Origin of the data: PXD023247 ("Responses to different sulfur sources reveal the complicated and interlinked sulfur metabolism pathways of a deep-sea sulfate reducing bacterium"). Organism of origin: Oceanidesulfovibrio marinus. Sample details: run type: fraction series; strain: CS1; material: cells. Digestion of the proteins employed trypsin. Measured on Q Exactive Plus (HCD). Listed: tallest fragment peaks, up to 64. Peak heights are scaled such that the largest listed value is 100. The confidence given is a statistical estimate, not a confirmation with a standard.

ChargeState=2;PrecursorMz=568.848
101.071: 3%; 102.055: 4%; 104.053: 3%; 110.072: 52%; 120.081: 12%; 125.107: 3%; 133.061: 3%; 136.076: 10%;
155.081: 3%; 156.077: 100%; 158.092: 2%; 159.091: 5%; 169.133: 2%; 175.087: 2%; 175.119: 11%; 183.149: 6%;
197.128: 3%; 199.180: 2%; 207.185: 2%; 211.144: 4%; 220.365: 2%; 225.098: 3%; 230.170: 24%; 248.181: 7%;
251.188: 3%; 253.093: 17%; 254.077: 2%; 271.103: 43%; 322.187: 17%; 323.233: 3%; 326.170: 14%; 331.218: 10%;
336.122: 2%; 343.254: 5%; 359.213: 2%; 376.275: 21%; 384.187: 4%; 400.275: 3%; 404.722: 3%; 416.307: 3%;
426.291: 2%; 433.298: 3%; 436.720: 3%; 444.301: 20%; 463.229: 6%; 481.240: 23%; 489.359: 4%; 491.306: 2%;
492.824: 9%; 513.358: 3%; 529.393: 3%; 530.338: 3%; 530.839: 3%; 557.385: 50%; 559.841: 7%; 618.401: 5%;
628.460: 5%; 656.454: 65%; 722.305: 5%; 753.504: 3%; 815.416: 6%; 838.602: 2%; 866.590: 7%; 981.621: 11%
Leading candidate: [TMT6plex]-TIIVPLDH (secure)
Molecular formula: C50[13C]4H90N11[15N]O14; Calculated monoisotopic mass: 1135.6804 Da; Intensity explained: 72%; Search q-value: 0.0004; From protein: 2-amino-3,7-dideoxy-D-threo-hept-6-ulosonate synthase (DQK91_05050, A0A6P1ZKA1); Residues: 20-27; Taxon: Oceanidesulfovibrio marinus; Neutral mass: 1135.681 Da
Ion assignments:
y1: 156.077
y2: 271.103
y3: 384.187
y4: 481.240
b1: 331.218
b2: 444.301
b3: 557.385
b4: 656.454
b5: 753.504
b6: 866.590
b7: 981.621
y2-H2O: 253.093
y4-H2O: 463.229
b2-H2O: 426.291
a2: 416.307
a3: 529.393
a4: 628.460
precursor-H2O++: 559.841
internal VP-CO: 169.133
internal PL-CO: 183.149
internal VP: 197.128
internal PL: 211.144
internal PLD: 326.170
imm(H): 110.072
tag ion: 230.170